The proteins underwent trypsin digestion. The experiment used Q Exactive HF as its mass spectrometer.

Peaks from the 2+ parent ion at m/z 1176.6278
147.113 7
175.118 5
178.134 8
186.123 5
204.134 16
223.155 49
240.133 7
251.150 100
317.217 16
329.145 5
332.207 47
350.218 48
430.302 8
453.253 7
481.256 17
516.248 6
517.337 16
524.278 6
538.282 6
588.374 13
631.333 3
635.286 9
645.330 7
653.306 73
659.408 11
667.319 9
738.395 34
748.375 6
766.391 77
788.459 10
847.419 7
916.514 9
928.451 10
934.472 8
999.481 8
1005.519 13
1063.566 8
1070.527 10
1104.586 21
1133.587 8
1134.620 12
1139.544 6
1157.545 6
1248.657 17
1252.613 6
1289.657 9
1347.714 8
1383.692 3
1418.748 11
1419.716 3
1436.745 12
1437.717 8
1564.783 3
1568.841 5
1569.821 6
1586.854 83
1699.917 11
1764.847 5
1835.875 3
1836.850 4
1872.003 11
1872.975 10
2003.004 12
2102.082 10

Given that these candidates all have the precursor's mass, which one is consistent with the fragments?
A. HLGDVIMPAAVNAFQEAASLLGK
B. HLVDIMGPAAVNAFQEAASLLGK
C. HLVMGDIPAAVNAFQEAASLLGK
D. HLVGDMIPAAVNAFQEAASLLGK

C - HLVMGDIPAAVNAFQEAASLLGK.

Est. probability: 99%
Ions assigned:
147.113,y1
204.134,y2
317.217,y3
430.302,y4
517.337,y5
588.374,y6
659.408,y7
788.459,y8
916.514,y9
1063.566,y10
1134.620,y11
1248.657,y12
1347.714,y13
1418.748,y14
1586.854,y16
1699.917,y17
1872.003,y19
2003.004,y20
2102.082,y21
251.150,b2
350.218,b3
481.256,b4
538.282,b5
653.306,b6
766.391,b7
934.472,b9
1005.519,b10
1104.586,b11
1289.657,b13
645.330,b13(2+)
1436.745,b14
1564.783,b15
847.419,b16(2+)
1764.847,b17
1835.875,b18
186.123,y2-H2O
1568.841,y16-H2O
1569.821,y16-NH3
332.207,b3-H2O
635.286,b6-H2O
748.375,b7-H2O
1419.716,b14-NH3
223.155,a2
738.395,a7
240.133,PAA internal
329.145,QEA internal